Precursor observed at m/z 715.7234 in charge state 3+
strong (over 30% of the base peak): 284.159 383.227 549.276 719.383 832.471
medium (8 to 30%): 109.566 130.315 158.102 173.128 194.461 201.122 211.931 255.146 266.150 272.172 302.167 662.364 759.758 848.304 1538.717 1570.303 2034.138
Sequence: ISTVPSGSLALDTALGIGGYPR
Reliability: high
Calculated monoisotopic mass: 2144.1477 Da
Error: +0.3 ppm
Bonds covered: 7 of 21
Protein match: Protein RecA (recA, P16971)
Location: 35-56
Protein's organism: Bacillus subtilis
Fragment ions: 719.383 is y7; 549.276 is y5; 284.159 is b3-H2O; 832.471 is y8; 383.227 is b4-H2O; 201.122 is b2; 302.167 is b3; 255.146 is y2-NH3; 272.172 is y2; 662.364 is y6; 173.128 is a2

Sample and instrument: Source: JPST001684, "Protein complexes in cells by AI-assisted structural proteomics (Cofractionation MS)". Sample: Bacillus subtilis subsp. subtilis str. 168. Proteins were cut into peptides with trypsin. Tandem mass spectra were obtained on Q Exactive.